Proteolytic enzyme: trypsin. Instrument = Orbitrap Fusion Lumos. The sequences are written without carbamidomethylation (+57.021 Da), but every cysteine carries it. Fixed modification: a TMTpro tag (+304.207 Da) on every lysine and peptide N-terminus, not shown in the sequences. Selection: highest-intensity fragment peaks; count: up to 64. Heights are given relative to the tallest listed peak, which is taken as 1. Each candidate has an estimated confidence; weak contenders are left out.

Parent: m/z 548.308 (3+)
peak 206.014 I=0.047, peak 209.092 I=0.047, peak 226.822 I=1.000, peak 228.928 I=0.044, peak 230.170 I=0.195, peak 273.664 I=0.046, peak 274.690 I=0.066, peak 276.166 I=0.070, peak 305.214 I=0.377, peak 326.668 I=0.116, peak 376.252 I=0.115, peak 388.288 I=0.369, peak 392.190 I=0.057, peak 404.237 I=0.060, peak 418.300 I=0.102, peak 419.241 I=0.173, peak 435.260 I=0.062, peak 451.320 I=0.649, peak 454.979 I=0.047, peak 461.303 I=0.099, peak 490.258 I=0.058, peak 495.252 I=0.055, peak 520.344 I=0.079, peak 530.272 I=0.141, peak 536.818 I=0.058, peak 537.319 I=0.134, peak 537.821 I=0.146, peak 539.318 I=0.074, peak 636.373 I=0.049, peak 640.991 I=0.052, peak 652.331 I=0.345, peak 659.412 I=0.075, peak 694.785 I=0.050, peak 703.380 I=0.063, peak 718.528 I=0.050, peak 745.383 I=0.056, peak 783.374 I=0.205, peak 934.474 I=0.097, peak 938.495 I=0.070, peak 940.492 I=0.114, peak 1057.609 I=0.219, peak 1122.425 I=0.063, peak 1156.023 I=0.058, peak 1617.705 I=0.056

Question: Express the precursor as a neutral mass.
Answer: 1641.902 Da, which is the difference m/z − 1.00728 multiplied by 3.

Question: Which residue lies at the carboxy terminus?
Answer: Lysine, written K.

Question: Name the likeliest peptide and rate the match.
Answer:
- AM(ox)EMLAQPK (prob. 98%)

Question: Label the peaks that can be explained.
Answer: {"451.32": "y1", "274.69": "y2²⁺", "376.25": "b1", "652.33": "b3", "783.37": "b4", "659.41": "y3-NH3", "305.21": "tag ion"}

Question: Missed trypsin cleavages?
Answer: No.

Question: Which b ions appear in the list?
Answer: b1, b3 and b4.